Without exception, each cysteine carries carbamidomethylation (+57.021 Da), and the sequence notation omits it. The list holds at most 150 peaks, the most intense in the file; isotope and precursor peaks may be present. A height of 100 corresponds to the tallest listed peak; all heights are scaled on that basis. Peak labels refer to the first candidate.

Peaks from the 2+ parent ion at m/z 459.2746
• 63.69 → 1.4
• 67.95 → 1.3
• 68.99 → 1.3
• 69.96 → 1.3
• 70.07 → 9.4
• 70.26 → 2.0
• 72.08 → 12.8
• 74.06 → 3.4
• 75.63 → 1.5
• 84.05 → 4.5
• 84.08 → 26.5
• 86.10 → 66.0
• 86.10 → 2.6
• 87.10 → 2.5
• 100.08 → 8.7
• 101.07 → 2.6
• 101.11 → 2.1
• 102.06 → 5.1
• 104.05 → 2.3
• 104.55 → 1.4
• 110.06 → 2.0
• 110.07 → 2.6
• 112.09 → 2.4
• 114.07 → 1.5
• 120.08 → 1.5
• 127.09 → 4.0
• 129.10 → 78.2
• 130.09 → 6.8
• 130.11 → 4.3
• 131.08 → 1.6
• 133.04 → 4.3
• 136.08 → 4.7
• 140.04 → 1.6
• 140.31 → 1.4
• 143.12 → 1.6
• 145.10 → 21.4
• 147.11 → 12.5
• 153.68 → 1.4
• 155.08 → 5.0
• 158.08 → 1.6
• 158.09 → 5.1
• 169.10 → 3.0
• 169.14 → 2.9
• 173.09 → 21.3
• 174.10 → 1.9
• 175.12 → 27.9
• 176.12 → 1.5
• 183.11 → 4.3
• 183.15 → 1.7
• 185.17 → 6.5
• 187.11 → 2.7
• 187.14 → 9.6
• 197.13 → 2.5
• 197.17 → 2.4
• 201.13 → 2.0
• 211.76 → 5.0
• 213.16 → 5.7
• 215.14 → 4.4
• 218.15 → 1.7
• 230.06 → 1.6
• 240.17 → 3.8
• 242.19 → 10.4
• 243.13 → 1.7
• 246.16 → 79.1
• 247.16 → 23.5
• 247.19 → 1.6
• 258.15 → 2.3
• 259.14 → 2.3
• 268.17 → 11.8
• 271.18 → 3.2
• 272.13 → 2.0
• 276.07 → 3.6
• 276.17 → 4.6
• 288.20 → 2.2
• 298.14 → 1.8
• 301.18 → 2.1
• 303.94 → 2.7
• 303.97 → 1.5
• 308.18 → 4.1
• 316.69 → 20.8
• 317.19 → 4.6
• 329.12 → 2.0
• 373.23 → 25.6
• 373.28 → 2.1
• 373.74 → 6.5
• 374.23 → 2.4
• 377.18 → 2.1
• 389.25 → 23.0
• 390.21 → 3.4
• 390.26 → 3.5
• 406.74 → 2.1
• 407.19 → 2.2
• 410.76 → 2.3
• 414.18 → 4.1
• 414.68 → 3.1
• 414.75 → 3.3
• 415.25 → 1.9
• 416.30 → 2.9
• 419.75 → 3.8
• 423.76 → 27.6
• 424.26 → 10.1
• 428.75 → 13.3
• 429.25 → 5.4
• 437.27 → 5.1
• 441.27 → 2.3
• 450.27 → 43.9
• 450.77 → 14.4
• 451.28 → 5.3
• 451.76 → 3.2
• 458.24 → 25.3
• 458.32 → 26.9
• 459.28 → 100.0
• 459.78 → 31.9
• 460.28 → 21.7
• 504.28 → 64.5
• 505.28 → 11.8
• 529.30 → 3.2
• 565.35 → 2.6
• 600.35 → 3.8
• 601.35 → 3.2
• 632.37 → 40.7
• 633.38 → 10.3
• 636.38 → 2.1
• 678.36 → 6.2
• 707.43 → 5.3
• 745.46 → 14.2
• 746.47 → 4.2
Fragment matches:
  459.28 precursor++
  86.10 imm(L/I)
  450.27 precursor-H2O++
  632.37 y5+
  459.78 precursor++ iso1
  175.12 y1+
  84.08 imm(K-NH3)
  373.23 y6++
  389.25 y3+
  460.28 precursor++ iso2
  145.10 a2+
  173.09 b2+
  316.69 y5++
  450.77 precursor-H2O++ iso1
  745.46 y6+
  268.17 b3-H2O+
  633.38 y5+ iso1
  373.74 y6++ iso1
  451.28 precursor-H2O++ iso2
  158.09 y1-NH3+
  155.08 b2-H2O+
  317.19 y5++ iso1
  308.18 y5-NH3++
  74.06 a1+
  529.30 b5+
  271.18 y2-NH3+
  87.10 imm(L/I) iso1
  112.09 imm(R-NH3)
  288.20 y2+
  101.11 imm(K)
  174.10 b2+ iso1
  176.12 y1+ iso1
Likeliest peptide: TALDKTLR (confidence 0.75); else TALKDTLR (confidence 0.20)
The order of two neighbouring residues is in doubt.
Precursor neutral mass: 916.535 Da

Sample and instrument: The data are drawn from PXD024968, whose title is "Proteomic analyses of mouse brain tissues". The sample was sourced from Mus musculus. Tissue proteins run briefly into an SDS-PAGE gel, single band excised, trypsin digested; label-free shotgun LC-MS/MS on a Q Exactive HF; Mascot search against mouse SwissProt. Proteolysis was carried out with trypsin. Instrument and fragmentation method: Q Exactive HF, HCD.